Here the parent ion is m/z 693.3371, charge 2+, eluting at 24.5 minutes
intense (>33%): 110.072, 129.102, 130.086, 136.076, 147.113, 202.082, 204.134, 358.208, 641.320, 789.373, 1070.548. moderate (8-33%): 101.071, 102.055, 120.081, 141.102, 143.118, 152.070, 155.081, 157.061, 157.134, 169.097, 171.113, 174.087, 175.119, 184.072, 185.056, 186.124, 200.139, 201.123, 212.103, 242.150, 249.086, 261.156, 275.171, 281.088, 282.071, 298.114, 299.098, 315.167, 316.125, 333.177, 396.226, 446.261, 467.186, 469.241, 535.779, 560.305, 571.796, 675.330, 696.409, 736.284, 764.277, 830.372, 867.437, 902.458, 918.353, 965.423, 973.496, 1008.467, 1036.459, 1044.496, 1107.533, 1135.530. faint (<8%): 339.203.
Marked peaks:
  147.113 y1 +K
  333.177 y2 +E[Carbamidomethyl]
  446.261 y3 +L
  560.305 y4 +N
  675.330 y5 +D
  789.373 y6 +N
  902.458 y7 +L
  973.496 y8 +A
  1070.548 y9 +P
  535.779 y9 2+
  202.082 b2 +NS
  316.125 b3 +N
  129.102 y1-H2O
  130.086 y1-NH3
  315.167 y2-H2O
  184.072 b2-H2O
  185.056 b2-NH3
  298.114 b3-H2O
  299.098 b3-NH3
  467.186 b5-NH3
  174.087 a2
  141.102 PA-CO internal
  169.097 PA internal
  212.103 NP internal
  396.226 NPAL internal
Suggested sequence: NSNPALNDNLE[Carbamidomethyl]K
Certainty: 70%

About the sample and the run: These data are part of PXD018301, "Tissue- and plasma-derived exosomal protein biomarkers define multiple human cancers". Species in the dataset: Homo sapiens and Mus musculus. The sample: strain: 4T1 (breast cancer cell line); material: exosomes from cell culture supernatant; extract: sequential ultracentrifugation, tryptic digest. The digestion used trypsin. The peptide ions were fragmented by HCD.